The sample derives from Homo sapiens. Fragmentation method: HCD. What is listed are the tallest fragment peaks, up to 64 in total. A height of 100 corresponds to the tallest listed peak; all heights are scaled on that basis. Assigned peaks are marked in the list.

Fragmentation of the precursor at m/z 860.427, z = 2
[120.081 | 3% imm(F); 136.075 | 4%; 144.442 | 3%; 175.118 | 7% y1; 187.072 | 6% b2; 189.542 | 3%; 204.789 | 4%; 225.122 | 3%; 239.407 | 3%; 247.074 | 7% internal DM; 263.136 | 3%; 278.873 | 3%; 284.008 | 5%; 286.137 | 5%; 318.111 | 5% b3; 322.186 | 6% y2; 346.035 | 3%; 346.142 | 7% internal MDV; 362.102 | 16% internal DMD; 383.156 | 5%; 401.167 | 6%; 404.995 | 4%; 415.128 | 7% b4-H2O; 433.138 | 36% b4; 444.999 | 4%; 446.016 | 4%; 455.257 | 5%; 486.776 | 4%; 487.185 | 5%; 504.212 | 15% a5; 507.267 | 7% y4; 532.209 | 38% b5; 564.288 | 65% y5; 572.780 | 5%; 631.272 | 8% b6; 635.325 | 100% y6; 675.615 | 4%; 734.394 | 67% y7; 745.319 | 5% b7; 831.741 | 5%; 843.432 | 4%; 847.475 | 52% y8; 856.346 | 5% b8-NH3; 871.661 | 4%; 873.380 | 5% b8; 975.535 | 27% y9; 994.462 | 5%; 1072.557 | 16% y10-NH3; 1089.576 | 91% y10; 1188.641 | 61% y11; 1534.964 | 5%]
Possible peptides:
1. ADMDVVNQLVAGGQFR 0.99
Modified residues: none
Chemical formula: C73H118N22O24S
Calculated monoisotopic mass: 1718.8410 Da
Matched intensity: 86%
Bond coverage: 13 of 15
From protein: Synaptophysin (SYP, P08247)
Residues: 5-20
Organism: Homo sapiens